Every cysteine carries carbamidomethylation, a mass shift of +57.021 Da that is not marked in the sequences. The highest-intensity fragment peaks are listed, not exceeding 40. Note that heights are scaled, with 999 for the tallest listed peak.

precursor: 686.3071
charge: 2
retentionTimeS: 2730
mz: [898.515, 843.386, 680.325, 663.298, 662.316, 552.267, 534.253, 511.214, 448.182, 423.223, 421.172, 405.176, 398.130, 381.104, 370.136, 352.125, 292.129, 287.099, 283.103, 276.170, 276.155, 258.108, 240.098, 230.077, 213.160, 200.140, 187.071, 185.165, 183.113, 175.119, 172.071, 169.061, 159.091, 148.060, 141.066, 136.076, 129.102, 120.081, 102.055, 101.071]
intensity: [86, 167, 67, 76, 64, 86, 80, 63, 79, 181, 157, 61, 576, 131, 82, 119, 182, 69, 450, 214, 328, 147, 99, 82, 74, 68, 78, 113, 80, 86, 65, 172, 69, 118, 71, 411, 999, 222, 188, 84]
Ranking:
- EGNDLYQEFKE (confidence 0.99)
Mods: none | Formula: C60H86N14O23 | Theoretical neutral mass: 1370.5990 Da | Backbone bonds with an ion: 7 of 10 | Protein: ATP synthase subunit beta (atpD, Q31KS4) | Residues: 198-208 | Neutral mass: 1370.600 Da | Peptide ends: one end was not made by the enzyme
Ion assignments:
Q immonium: 101.071
a1: 102.055
F immonium: 120.081
Y immonium: 136.076
y1: 148.060
b2-18: 169.061
int. GN: 172.071
b2: 187.071
int. ND: 230.077
int. QE-18: 240.098
int. QE: 258.108
y2: 276.155
int. FK: 276.170
b3-18: 283.103
int. GND: 287.099
int. YQ: 292.129
b4-18: 398.130
int. QEF: 405.176
int. YQE: 421.172
y3: 423.223
b5-18: 511.214
y4-18: 534.253
y4: 552.267
y5-18: 662.316
y5-17: 663.298
y5: 680.325
y6: 843.386

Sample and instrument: Derived from Synechococcus elongatus PCC 7942 = FACHB-805. Conditions of this sample: strain: PCC 7942; material: isolated thylakoid membranes; genotype: wild type; medium: BG11; treatment: growth light (40 µmol photons m-2 s-1); time: 14 days. The proteins underwent trypsin digestion. The spectra were recorded on Q Exactive.